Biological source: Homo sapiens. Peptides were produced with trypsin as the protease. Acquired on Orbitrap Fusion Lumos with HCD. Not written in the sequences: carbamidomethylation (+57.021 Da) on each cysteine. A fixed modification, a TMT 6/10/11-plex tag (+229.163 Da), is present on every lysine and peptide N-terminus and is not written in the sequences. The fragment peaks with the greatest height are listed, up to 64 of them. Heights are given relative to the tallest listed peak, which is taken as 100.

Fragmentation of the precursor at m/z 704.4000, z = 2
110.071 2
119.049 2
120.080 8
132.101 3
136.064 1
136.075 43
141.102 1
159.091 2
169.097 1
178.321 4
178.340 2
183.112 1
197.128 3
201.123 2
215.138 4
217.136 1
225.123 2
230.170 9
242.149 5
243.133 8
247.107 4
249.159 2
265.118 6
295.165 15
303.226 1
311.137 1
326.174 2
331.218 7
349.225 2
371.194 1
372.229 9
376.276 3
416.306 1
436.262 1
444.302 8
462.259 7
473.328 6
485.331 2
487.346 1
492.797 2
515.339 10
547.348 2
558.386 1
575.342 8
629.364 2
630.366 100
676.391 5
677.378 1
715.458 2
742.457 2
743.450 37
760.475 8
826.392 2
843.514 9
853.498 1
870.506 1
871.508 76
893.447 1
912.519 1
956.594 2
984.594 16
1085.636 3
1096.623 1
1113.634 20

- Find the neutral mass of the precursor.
  Result 1406.785 Da; calc: (m/z − 1.00728) × 2.

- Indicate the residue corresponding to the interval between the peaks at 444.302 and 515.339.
  The match is alanine (A): gap 71.037, residue mass 71.037.

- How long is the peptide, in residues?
  The peptide is 10 residues long.

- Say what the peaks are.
  132.101 y1
295.165 y2
331.218 b1
444.302 b2
515.339 b3
630.366 b4
743.450 b5
871.508 b6
984.594 b7
1113.634 b8
853.498 b6-H2O
303.226 a1
416.306 a2
487.346 a3
715.458 a5
843.514 a6
956.594 a7
1085.636 a8
215.138 int LE-CO
225.123 int LE-H2O
242.149 int LQ
243.133 int LE
371.194 int QLE
136.075 immonium Y
230.170 cleaved tag

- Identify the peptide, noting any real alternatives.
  {"TLADLQLEYL": "99%"}